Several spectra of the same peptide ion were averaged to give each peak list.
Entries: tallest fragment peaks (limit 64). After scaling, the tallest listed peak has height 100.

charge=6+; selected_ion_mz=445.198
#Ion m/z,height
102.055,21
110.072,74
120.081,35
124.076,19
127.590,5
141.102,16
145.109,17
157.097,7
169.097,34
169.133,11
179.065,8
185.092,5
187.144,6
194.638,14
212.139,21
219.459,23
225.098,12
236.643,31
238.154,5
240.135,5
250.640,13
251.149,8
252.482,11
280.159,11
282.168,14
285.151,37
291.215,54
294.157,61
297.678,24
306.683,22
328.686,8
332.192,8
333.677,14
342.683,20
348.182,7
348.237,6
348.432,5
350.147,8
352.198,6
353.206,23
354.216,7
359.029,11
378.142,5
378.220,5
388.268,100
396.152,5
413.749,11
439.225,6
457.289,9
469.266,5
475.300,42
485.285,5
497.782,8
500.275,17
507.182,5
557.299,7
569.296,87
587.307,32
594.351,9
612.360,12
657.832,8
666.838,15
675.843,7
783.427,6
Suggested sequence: (itraq4)-HAFSPVAS(ph)VES(ph)AS(ph)GETLHSPK(itraq4)
Posterior probability: 0.40
Runners-up: (itraq4)-HAFSPVAS(ph)VES(ph)ASGET(ph)LHSPK(itraq4), 0.15; (itraq4)-HAFSPVAS(ph)VESAS(ph)GET(ph)LHSPK(itraq4), 0.15; (itraq4)-HAFSPVASVES(ph)AS(ph)GET(ph)LHSPK(itraq4), 0.10
Taxon: Mus musculus
Fragment matches under the best match:
m/z 102.055: E immonium
m/z 110.072: H immonium
m/z 120.081: F immonium
m/z 145.109: cleaved tag
m/z 157.097: internal SP-CO
m/z 185.092: internal SP
m/z 194.638: y2 2+
m/z 225.098: internal HS
m/z 238.154: y3 2+
m/z 250.640: b3 2+
m/z 251.149: internal LH
m/z 282.168: b1
m/z 285.151: b4-H2O 2+
m/z 291.215: y1
m/z 294.157: b4 2+
m/z 297.678: y4-H2O 2+
m/z 306.683: y4 2+
m/z 333.677: b5-H2O 2+
m/z 342.683: b5 2+
m/z 352.198: internal TLH
m/z 353.206: b2
m/z 354.216: y5-H2O 2+
m/z 388.268: y2
m/z 413.749: y6 2+
m/z 439.225: internal TLHS
m/z 457.289: y3-H2O
m/z 469.266: y7-H2O 2+
m/z 475.300: y3
m/z 500.275: b3
m/z 569.296: b4-H2O
m/z 587.307: b4
m/z 594.351: y4-H2O
m/z 612.360: y4
m/z 783.427: b6

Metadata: The sample under study is from Mus musculus. Precursor fragmentation: HCD.